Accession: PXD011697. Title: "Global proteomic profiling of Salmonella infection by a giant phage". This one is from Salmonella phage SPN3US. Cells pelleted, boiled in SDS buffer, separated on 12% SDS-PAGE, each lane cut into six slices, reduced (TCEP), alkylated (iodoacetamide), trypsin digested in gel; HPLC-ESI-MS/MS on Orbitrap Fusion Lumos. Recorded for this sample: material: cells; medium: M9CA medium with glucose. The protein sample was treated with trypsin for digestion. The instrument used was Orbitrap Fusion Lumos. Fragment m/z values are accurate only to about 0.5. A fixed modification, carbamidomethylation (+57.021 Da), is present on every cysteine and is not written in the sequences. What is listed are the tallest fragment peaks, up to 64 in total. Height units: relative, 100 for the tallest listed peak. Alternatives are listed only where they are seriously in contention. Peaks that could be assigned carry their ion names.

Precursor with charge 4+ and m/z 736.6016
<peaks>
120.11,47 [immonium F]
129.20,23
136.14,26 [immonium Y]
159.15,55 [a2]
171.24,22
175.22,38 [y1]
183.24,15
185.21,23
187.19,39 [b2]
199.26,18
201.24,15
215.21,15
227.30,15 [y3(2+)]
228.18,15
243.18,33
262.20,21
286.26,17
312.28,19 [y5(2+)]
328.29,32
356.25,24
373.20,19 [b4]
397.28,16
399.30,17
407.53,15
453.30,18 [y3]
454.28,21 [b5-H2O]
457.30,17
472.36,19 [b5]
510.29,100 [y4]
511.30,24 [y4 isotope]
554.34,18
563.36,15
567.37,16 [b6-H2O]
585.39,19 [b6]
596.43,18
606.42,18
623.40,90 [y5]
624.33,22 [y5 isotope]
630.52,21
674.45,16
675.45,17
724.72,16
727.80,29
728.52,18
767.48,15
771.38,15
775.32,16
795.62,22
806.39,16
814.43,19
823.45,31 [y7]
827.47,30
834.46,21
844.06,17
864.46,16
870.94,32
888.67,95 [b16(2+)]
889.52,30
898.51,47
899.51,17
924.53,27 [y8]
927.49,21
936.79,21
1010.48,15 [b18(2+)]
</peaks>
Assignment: SVADVLPHEEHYAPDDPFTSLIGYDR
Conf.: 99%
PTMs: none
Molecular formula: C132H191N33O44
Calculated monoisotopic mass: 2942.3723 Da
Error: +1.7 ppm
Share of listed intensity explained: 46%
Bonds covered: 11 of 25
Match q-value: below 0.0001
Residues the ladder does not order: S1-V2, A3-D4, P7-D16, P17-F18, S20-L21, Y24-D25